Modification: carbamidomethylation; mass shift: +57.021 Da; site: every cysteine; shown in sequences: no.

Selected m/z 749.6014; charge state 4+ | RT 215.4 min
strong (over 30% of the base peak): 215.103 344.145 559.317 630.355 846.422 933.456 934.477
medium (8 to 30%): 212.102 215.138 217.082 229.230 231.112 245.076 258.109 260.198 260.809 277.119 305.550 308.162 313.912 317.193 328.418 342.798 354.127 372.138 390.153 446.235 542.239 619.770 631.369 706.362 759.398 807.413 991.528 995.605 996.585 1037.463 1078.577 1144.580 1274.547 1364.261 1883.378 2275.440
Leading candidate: VDEFPLGGHM[+15.9949]VSDEYEQLSSEALEAAR [0.90]
Share of listed intensity explained: 50%
Bonds covered: 9 of 26
Protein: Ribosomal protein uL16-like (RPL10L, Q96L21)
Protein's organism: Homo sapiens
Identified fragments: 317.19 = y_3, 446.24 = y_4, 559.32 = y_5, 630.36 = y_6, 759.40 = y_7, 846.42 = y_8, 933.46 = y_9, 215.10 = b_2, 344.15 = b_3, 217.08 = internal-SE, 245.08 = internal-DE, 258.11 = internal-EQ, 277.12 = internal-EF

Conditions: The sample originates from Homo sapiens. Experimental condition: material: colon mucosa biopsy; clinical group: rheumatoid arthritis, gastrointestinal healthy; method: label-free LC-MS/MS, Q Exactive Plus, positive DDA. Proteolysis: trypsin. The peptide ions were fragmented by HCD.